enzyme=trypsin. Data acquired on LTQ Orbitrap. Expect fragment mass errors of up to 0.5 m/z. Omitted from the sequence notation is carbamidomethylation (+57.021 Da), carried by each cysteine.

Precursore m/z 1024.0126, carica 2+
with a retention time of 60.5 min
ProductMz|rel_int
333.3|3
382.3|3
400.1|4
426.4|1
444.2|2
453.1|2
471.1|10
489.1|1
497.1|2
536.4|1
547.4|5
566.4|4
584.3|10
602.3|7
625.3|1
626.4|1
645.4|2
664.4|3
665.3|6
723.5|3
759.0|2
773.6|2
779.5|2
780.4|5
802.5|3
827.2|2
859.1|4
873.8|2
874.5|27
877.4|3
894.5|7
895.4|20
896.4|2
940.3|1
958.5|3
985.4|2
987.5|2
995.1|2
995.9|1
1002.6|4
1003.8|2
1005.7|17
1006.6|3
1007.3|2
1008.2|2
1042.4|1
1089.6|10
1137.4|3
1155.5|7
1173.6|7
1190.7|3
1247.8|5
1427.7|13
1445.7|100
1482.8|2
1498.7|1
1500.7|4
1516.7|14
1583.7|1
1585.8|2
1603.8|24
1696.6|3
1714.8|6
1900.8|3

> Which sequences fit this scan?
* TSAAISAPTGTSQPTETIGEK [99%]

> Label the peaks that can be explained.
- 333.3: y3
- 547.4: y5
- 584.3: b7-H2O
- 602.3: b7
- 723.5: y14++
- 759.0: y15++
- 802.5: y16++
- 859.1: y17++
- 874.5: y8
- 894.5: y18++
- 958.5: b11
- 1002.6: y9
- 1089.6: y10
- 1155.5: b13-H2O
- 1190.7: y11
- 1247.8: y12
- 1427.7: y14-H2O
- 1445.7: y14
- 1482.8: b16-H2O
- 1500.7: b16
- 1516.7: y15
- 1585.8: y16-H2O
- 1603.8: y16
- 1714.8: b18
- 1900.8: b20

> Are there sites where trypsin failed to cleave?
None present.

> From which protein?
High-osmolarity-induced transcription protein 1 (HOT1, Q03213), residues 100 to 120.

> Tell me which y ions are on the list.
y3, y5, y8, y9, y10, y11, y12, y14, y15, y16, y17 and y18.